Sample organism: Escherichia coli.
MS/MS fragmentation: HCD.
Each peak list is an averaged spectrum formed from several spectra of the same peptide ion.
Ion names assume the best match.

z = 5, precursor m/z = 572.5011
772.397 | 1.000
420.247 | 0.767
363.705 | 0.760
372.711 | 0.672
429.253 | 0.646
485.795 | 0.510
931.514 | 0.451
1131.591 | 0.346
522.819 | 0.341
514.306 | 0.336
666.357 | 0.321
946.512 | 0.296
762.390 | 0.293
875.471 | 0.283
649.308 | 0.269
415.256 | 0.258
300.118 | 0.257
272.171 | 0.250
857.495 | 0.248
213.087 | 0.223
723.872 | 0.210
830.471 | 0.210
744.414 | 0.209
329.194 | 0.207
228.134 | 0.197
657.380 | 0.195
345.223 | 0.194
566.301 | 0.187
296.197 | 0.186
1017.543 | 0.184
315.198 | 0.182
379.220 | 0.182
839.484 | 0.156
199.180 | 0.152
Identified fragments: y5 at 649.308 | y6 +I at 762.390 | y7 +L at 875.471 | y8 +A at 946.512 | y9 +A at 1017.543 | y10 +N at 1131.591 | y10(2+) at 566.301 | y12(2+) +SI at 666.357 | y13(2+) +D at 723.872 | y14(2+) +P at 772.397 | b6 at 657.380 | b6(2+) at 329.194 | b7 +S at 744.414 | b7(2+) at 372.711 | b8 +L at 857.495 | b8(2+) at 429.253 | b9(2+) +L at 485.795 | b10(2+) +G at 514.306 | b7-H2O(2+) at 363.705 | b8-H2O at 839.484 | b8-H2O(2+) at 420.247 | int. PD at 213.087 | int. IN at 228.134 | int. PDS at 300.118
ID: HVLHGISLLGQC[Carbamidomethyl]PDSINAALIC[Carbamidomethyl]RGEK (0.99)
Elemental formula: C122H204N38O37S2
Bonds covered: 14 of 25
From protein: Bifunctional aspartokinase/homoserine dehydrogenase 1 (thrA, P00561)
Location: 103-128